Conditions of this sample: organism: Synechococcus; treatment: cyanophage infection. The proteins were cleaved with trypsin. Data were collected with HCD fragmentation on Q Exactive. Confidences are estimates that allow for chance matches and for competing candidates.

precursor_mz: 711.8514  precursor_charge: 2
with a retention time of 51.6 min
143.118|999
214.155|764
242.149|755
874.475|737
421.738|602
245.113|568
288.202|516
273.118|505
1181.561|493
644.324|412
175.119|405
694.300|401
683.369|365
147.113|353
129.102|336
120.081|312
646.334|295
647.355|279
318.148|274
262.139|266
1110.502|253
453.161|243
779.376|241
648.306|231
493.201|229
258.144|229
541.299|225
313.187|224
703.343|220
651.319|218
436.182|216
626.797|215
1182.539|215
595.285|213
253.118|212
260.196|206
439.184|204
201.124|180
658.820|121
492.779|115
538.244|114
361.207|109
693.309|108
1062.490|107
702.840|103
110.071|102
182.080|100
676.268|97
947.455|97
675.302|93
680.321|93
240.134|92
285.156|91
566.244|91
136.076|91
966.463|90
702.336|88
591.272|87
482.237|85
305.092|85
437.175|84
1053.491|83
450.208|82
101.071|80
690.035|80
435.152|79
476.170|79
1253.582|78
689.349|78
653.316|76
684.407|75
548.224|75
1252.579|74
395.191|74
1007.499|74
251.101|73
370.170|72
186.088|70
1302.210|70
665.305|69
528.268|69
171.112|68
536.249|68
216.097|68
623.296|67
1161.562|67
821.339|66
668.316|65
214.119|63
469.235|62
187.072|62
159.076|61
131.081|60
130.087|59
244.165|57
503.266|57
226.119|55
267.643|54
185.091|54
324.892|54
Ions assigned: 101.071 immonium Q, 110.071 immonium H, 129.102 y1-18, 130.087 y1-17, 143.118 a1, 147.113 y1, 171.112 b1, 214.155 a2, 216.097 internal AGS, 242.149 b2, 245.113 y2-17, 262.139 y2, 273.118 internal AGSG, 313.187 b3, 361.207 y3, 626.797 y13^2, 644.324 y6, 651.319 b7, 702.840 precursor-18^2, 703.343 precursor-17^2, 779.376 b8, 966.463 y9, 1053.491 y10, 1062.490 b11, 1161.562 b12, 1181.561 y12, 1252.579 y13, 1253.582 y13 13C
Sequences that fit: {"[Carbamidomethyl]-IAAGSGHQPADVDK": "85%", "other": "15%"}
Chemical formula: C59H95N19O22; Theoretical neutral mass: 1421.6899 Da; Precursor mass error: -1.2 ppm; Cleavages seen: 10 of 13; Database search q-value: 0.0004; Precursor neutral mass: 1421.688 Da; Residues whose order the peaks leave open: G6-H7, P9-D11